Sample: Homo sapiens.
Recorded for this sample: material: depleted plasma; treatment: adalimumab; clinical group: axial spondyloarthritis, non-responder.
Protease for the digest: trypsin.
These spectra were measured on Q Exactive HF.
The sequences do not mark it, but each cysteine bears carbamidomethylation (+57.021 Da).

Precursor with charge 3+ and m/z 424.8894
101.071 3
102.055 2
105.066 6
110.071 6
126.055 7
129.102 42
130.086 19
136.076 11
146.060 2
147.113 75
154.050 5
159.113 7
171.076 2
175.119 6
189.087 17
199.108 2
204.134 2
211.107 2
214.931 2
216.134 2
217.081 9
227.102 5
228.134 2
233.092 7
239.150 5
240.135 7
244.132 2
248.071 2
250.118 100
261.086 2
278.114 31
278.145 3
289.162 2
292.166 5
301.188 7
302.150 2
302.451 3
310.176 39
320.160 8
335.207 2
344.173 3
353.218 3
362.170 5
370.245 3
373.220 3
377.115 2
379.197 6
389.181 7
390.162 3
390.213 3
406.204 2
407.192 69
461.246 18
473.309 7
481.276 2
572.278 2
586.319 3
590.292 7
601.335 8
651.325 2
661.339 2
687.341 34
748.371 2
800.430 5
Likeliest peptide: SEQKIPEATNR 0.99
Mods: none | Elemental formula: C52H89N17O20 | Calculated monoisotopic mass: 1271.6470 Da | Precursor mass error: -0.5 ppm | Share of listed intensity explained: 23% | Cleavages seen: 9 of 10 | Source protein: Antithrombin-III (SERPINC1, P01008) | Protein positions: 68-78 | Species: Homo sapiens | Observed mass: 1271.646 Da | Cleavage: one end was not made by the enzyme
Marked peaks: 101.07 = imm. Q; 102.06 = imm. E; 175.12 = y1; 189.09 = a2; 217.08 = b2; 289.16 = y2; 310.18 = y8+++; 344.17 = y6++; 390.21 = y3; 461.25 = y4; 572.28 = y5-H2O; 586.32 = b5; 590.29 = y5; 687.34 = y6; 800.43 = y7